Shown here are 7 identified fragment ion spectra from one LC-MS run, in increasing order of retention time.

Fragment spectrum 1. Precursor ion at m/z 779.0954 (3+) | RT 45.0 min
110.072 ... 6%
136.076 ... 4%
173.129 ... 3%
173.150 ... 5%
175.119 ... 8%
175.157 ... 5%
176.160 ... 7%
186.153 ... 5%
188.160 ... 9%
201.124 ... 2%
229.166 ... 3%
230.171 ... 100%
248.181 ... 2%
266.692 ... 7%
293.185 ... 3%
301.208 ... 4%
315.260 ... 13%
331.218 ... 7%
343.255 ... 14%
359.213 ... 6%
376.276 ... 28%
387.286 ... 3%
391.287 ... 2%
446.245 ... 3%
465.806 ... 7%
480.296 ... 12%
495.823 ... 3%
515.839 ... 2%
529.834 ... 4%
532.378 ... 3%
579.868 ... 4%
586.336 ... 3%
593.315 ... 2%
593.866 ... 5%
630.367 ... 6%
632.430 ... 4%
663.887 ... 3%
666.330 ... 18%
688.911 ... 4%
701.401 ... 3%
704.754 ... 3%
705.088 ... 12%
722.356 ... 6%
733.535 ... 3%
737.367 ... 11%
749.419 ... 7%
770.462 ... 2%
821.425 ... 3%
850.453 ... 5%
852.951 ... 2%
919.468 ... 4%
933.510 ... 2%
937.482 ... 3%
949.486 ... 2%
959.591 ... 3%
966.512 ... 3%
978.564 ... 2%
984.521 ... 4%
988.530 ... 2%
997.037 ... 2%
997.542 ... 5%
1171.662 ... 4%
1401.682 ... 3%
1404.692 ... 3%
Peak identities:
136.076 → immonium Y
175.119 → y1+
230.171 → tag ion
266.692 → y2++
480.296 → y6++
532.378 → y2+
586.336 → y8++
666.330 → b4+
737.367 → b5+
850.453 → b6+
919.468 → b7-H2O+
937.482 → b7+
959.591 → y6+
1171.662 → y8+
Possible sequences:
1. [+229.1629]-GTYDAISLNPDNAIEK[+229.1629]R 99%
Measured neutral mass: 2334.264 Da

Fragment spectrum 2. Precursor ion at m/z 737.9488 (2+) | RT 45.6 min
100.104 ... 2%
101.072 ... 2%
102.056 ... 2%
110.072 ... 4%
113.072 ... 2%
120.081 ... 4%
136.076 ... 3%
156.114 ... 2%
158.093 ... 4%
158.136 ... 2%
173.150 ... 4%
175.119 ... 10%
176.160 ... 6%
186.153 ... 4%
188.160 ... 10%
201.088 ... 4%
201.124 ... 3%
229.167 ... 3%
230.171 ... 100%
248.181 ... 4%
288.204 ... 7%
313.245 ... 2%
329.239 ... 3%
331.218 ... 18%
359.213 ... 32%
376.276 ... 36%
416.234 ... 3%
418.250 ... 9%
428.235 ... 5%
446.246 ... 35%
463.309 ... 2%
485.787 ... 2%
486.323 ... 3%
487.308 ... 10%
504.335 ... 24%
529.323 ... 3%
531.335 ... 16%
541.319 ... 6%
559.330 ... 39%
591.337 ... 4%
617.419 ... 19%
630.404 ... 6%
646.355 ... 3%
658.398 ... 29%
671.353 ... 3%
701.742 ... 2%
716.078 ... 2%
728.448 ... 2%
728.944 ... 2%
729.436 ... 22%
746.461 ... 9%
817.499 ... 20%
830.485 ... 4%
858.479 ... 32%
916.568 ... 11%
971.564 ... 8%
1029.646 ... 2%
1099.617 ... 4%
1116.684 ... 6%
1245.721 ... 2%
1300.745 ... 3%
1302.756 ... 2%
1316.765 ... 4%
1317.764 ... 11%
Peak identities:
101.072 → immonium Q
102.056 → immonium E
201.088 → internal AE
201.124 → internal SL
230.171 → tag ion
331.218 → a1+
359.213 → b1+
376.276 → y1+
418.250 → a2+
428.235 → b2-H2O+
446.246 → b2+
486.323 → y2-H2O+
487.308 → y2-NH3+
504.335 → y2+
531.335 → a3+
541.319 → b3-H2O+
559.330 → b3+
617.419 → y3+
630.404 → a4+
658.398 → b4+
728.448 → y4-H2O+
728.944 → prec-H2O++
729.436 → b5+
746.461 → y4+
817.499 → y5+
830.485 → a6+
858.479 → b6+
916.568 → y6+
971.564 → b7+
1029.646 → y7+
1099.617 → b8+
1116.684 → y8+
Possible sequences:
1. [+229.1629]-ESLVAEIQK[+229.1629] 99%
Measured neutral mass: 1473.883 Da

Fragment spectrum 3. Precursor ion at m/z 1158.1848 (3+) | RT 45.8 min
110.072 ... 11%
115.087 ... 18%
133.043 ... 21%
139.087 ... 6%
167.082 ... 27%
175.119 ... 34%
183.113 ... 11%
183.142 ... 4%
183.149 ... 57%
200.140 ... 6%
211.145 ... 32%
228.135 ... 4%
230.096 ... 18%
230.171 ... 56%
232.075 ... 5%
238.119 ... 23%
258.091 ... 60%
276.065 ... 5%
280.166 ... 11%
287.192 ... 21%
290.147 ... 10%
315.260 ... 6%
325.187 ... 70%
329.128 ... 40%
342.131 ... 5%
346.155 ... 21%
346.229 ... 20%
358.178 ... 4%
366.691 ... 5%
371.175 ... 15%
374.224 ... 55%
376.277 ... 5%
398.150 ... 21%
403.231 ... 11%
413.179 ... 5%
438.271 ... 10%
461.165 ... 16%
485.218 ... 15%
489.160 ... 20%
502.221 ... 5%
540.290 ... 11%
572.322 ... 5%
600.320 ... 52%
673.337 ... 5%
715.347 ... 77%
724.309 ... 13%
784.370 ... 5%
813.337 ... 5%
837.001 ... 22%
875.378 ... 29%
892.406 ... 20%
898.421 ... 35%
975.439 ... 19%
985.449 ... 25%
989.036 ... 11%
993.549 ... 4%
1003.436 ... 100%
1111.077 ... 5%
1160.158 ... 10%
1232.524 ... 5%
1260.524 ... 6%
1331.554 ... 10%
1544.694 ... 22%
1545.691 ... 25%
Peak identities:
110.072 → immonium H
133.043 → immonium C(cam)
175.119 → y1+
183.149 → internal PL-CO
200.140 → internal LN-CO
211.145 → internal PL
228.135 → internal LN
230.096 → internal PC[+57.0215]-CO
230.171 → tag ion
232.075 → internal C[+57.0215]A
258.091 → internal PC[+57.0215]
276.065 → internal DC[+57.0215]
287.192 → b1+
290.147 → y2+
325.187 → internal PLN
329.128 → internal PC[+57.0215]A
342.131 → internal PED
346.229 → a2+
371.175 → internal C[+57.0215]PL
374.224 → b2+
403.231 → y3+
413.179 → internal PSNN
438.271 → internal PLNI
485.218 → internal C[+57.0215]PLN
489.160 → internal PC[+57.0215]AC[+57.0215]
540.290 → y4+
572.322 → a4+
600.320 → b4+
715.347 → b5+
724.309 → internal PTC[+57.0215]HLD
875.378 → b6+
898.421 → y7+
975.439 → a7+
985.449 → y8+
1003.436 → b7+
1232.524 → a9+
1260.524 → b9+
1331.554 → b10+
1544.694 → y13+
1545.691 → y13+ iso1
Possible sequences:
1. [+229.1629]-GSPEDC[+57.0215]QPC[+57.0215]AC[+57.0215]PLNIPSNNFSPTC[+57.0215]HLDR 99%
Measured neutral mass: 3471.533 Da

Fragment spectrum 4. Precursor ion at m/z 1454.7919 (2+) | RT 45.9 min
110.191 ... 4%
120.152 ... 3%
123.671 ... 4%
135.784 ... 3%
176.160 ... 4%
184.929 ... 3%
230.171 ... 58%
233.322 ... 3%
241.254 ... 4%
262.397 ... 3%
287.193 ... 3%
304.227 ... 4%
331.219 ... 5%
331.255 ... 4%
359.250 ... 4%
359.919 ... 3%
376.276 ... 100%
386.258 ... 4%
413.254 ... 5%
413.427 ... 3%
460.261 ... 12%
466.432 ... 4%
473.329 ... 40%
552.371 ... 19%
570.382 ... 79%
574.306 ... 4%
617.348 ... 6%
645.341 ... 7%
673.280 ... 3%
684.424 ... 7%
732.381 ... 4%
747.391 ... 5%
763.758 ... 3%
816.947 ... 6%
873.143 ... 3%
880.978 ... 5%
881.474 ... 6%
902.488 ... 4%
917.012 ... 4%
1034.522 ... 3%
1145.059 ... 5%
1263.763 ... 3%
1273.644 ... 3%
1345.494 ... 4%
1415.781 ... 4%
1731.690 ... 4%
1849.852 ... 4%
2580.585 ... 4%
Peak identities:
230.171 → tag ion
331.219 → b1+
359.250 → y1-NH3+
376.276 → y1+
460.261 → b2+
473.329 → y2+
552.371 → y3-H2O+
570.382 → y3+
574.306 → b4+
617.348 → a5+
645.341 → b5+
684.424 → y4+
816.947 → b12++
880.978 → b13++
881.474 → b13++ iso1
Possible sequences:
1. [+229.1629]-TEGGATVTVK[+229.1629]DDQVFSMNPPK[+229.1629] 99%
Measured neutral mass: 2907.569 Da

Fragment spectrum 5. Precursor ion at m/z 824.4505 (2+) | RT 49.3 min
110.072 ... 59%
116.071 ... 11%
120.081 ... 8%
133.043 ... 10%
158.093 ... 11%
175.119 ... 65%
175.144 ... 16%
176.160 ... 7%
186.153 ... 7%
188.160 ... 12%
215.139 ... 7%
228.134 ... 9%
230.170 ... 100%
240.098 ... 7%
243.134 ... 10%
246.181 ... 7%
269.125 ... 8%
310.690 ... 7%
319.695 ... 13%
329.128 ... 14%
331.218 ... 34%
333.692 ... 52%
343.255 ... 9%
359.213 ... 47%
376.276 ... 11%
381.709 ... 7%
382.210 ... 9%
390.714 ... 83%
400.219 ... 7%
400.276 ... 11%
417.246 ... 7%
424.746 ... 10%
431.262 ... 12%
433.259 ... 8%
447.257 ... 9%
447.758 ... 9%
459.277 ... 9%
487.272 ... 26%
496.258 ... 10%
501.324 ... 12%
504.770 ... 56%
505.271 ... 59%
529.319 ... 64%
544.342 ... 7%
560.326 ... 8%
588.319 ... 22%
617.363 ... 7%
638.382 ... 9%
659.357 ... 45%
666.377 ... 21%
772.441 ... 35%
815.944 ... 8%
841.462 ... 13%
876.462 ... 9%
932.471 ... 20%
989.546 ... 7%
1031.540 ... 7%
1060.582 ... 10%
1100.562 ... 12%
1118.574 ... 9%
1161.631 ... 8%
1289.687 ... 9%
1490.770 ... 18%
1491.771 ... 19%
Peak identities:
133.043 → immonium C(cam)
158.093 → y1-NH3+
175.119 → y1+
230.170 → tag ion
331.218 → a1+
359.213 → b1+
400.219 → y3-NH3+
417.246 → y3+
459.277 → a2+
487.272 → b2+
560.326 → a3+
588.319 → b3+
617.363 → y5+
659.357 → b4+
772.441 → b5+
815.944 → prec-NH3++
876.462 → y7+
932.471 → b6+
989.546 → y8+
1031.540 → b7+
1060.582 → y9+
1100.562 → b8-H2O+
1118.574 → b8+
1161.631 → y10+
1289.687 → y11+
Possible sequences:
1. [+229.1629]-EQTALC[+57.0215]VSILER 99%
Measured neutral mass: 1646.886 Da

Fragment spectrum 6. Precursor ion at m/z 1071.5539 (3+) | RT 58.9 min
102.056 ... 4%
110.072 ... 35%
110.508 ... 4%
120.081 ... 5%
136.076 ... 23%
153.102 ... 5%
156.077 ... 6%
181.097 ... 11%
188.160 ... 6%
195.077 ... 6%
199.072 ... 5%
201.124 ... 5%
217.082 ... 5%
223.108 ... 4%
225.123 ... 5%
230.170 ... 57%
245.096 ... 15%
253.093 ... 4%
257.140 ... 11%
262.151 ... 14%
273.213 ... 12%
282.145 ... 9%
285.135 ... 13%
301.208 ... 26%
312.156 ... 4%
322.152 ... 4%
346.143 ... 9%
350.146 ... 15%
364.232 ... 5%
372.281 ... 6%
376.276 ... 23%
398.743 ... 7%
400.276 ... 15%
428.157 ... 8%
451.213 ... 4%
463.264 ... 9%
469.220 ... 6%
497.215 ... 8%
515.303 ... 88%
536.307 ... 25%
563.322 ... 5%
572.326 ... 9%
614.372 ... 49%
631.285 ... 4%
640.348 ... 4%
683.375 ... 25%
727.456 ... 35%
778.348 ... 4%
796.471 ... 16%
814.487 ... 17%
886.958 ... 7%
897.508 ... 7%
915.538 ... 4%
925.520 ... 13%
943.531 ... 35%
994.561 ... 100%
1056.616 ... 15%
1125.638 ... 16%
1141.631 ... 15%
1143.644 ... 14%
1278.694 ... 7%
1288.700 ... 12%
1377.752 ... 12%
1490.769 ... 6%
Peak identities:
102.056 → immonium E
110.072 → immonium H
120.081 → immonium F
136.076 → immonium Y
199.072 → internal SE-H2O
201.124 → internal LS
217.082 → internal SE
230.170 → tag ion
245.096 → internal PM[+15.9949]
253.093 → internal DH
257.140 → internal HF-CO
273.213 → a1+
285.135 → internal HF
301.208 → b1+
346.143 → internal PM[+15.9949]T
350.146 → internal PDH
372.281 → a2+
376.276 → y1+
400.276 → b2+
497.215 → internal PDHF
515.303 → b3+
536.307 → y2+
614.372 → b4+
683.375 → y3+
727.456 → b5+
814.487 → b6+
897.508 → y5+
915.538 → a7+
925.520 → b7-H2O+
943.531 → b7+
994.561 → y6+
1056.616 → b8+
1125.638 → b9-H2O+
1141.631 → y7+
1143.644 → b9+
1278.694 → y8+
1288.700 → b10-H2O+
1377.752 → b11+
1490.769 → y10+
Possible sequences:
1. [+229.1629]-AVDVLSELSYAPM[+15.9949]TPDHFPTLFC[+57.0215]K[+229.1629] 99%
Measured neutral mass: 3211.640 Da

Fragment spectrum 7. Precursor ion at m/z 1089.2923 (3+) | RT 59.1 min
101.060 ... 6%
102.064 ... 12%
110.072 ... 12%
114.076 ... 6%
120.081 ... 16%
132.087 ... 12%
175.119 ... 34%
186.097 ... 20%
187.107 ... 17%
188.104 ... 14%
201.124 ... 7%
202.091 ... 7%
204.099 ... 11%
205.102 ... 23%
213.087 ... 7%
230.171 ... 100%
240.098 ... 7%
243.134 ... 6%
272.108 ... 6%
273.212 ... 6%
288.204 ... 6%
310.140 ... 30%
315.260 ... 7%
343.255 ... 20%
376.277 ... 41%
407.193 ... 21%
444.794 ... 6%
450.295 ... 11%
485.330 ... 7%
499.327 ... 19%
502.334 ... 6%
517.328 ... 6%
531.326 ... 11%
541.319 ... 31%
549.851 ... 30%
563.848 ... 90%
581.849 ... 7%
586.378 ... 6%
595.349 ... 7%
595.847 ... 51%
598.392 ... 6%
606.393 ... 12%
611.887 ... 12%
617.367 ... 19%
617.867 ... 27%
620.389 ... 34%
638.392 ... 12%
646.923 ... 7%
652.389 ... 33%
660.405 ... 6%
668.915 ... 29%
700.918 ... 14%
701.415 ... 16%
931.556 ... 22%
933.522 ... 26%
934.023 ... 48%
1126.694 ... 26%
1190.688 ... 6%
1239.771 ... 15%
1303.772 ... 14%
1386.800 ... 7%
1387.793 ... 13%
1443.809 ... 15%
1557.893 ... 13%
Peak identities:
175.119 → y1+
230.171 → tag ion
288.204 → y2+
310.140 → internal PPD
315.260 → a1+
343.255 → b1+
407.193 → internal PPPD
502.334 → y4+
531.326 → b5++
541.319 → b3-CH4SO+
586.378 → internal K[+229.1629]VE
595.847 → b6++
598.392 → y5-NH3+
652.389 → b7++
700.918 → b8++
701.415 → b8++ iso1
931.556 → y8+
933.522 → y18++
934.023 → y18++ iso1
1126.694 → b6-CH4SO+
1190.688 → b6+
1239.771 → b7-CH4SO+
1303.772 → b7+
1386.800 → y13+
1443.809 → y14+
Possible sequences:
1. [+229.1629]-LM[+15.9949]DK[+229.1629]VELPPPDLGPSSALSQTLTLLR 90%
Measured neutral mass: 3264.855 Da

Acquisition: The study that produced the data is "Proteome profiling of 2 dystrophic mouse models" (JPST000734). Source species: Mus musculus. Sample details: strain: C57BL/6 background; material: tibialis anterior muscle; health: mixed: healthy and Duchenne muscular dystrophy models; time: 16 weeks of age; multiplexed genotypes: wild type, mdx, mdx52 (3 mice each); fraction: IEF fraction 47. Enzyme: trypsin. Spectra were acquired by HCD fragmentation; the instrument was Q Exactive.